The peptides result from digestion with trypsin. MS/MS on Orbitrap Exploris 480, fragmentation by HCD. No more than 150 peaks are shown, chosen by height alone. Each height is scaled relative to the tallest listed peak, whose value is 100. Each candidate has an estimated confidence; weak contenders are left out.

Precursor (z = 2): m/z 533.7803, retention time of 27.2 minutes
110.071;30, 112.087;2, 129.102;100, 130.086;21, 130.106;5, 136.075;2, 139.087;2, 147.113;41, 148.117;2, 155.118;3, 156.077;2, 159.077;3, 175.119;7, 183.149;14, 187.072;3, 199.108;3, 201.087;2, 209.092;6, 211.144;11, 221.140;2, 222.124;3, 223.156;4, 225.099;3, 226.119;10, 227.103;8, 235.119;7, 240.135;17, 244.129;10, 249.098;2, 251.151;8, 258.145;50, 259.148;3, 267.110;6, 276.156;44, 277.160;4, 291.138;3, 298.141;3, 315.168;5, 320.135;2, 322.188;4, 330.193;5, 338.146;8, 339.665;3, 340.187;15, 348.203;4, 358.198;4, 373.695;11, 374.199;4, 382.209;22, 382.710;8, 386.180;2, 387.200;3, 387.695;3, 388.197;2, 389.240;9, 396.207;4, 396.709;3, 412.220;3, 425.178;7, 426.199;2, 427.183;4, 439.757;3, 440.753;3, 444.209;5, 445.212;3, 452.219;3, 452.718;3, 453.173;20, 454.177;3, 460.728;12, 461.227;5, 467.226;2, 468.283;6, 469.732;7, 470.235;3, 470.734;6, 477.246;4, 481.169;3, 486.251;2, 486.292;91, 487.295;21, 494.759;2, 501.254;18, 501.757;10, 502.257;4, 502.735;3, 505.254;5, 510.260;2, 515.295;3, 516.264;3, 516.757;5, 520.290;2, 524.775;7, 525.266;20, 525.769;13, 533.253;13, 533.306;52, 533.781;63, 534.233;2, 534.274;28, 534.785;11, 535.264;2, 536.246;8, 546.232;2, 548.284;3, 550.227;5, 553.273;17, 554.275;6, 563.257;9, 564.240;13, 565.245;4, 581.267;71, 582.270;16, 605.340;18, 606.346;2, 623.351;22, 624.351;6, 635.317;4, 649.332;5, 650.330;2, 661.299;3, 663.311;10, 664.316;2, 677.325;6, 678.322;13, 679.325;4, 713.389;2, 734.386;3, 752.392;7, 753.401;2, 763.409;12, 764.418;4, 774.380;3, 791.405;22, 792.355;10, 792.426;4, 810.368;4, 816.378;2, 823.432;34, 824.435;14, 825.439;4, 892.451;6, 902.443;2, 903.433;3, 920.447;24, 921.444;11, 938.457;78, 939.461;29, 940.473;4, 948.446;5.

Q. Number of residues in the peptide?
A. A total of 9 residues.

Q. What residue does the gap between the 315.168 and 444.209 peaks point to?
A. The two peaks differ by 129.041; this matches glutamate (E), residue mass 129.043.

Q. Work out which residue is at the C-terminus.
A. Lysine, K.

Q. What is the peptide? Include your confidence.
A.
#1 KDAEHPIEK (99%)

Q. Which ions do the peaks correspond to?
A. imm. H (110.071), y1-H2O (129.102), y1-NH3 (130.086), y1-H2O 13C (130.106), y1 (147.113), y1 13C (148.117), int DA-CO (159.077), int PI-CO (183.149), int DA (187.072), int AE (201.087), int PI (211.144), b2-H2O (226.119), b2-NH3 (227.103), int HP (235.119), b2 (244.129), int EH-H2O (249.098), y2-H2O (258.145), y2-H2O 13C (259.148), int EH (267.110), y2 (276.156), y2 13C (277.160), b5++ (291.138), b3-NH3 (298.141), b3 (315.168), int AEH-H2O (320.135), int AEH (338.146), b6++ (339.665), int PIE (340.187), int HPI (348.203), b7-H2O++ (387.200), b7-NH3++ (387.695), b7-NH3++ 13C (388.197), y3 (389.240), b7++ (396.207), b7++ 13C (396.709), y7++ (412.220), b4-H2O (426.199), b4-NH3 (427.183), b4 (444.209), b4 13C (445.212), b8-NH3++ (452.219), b8-NH3++ 13C (452.718), int DAEH (453.173), int DAEH 13C (454.177), b8++ (460.728), b8++ 13C (461.227), y4-H2O (468.283), y8++ (469.732), y8++ 13C (470.235), int EHPI (477.246), y4 (486.292), y4 13C (487.295), parent-H2O++ (524.775), parent-NH3++ (525.266), parent-NH3++ 13C (525.769), parent++ (533.781), a5 (553.273), a5 13C (554.275), b5-H2O (563.257), b5-NH3 (564.240), b5-NH3 13C (565.245), b5 (581.267), b5 13C (582.270), y5-H2O (605.340), y5-H2O 13C (606.346), y5 (623.351), y5 13C (624.351), a6 (650.330), b6-NH3 (661.299), b6 (678.322), b6 13C (679.325), y6-H2O (734.386), y6 (752.392), y6 13C (753.401), a7 (763.409), a7 13C (764.418), b7-NH3 (774.380), b7 (791.405), y7 (823.432), y7 13C (824.435), y7 13C2 (825.439), a8 (892.451), b8-H2O (902.443), b8 (920.447), b8 13C (921.444), y8 (938.457), y8 13C (939.461)

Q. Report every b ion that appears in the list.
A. b2, b3, b4, b5, b6, b7 and b8.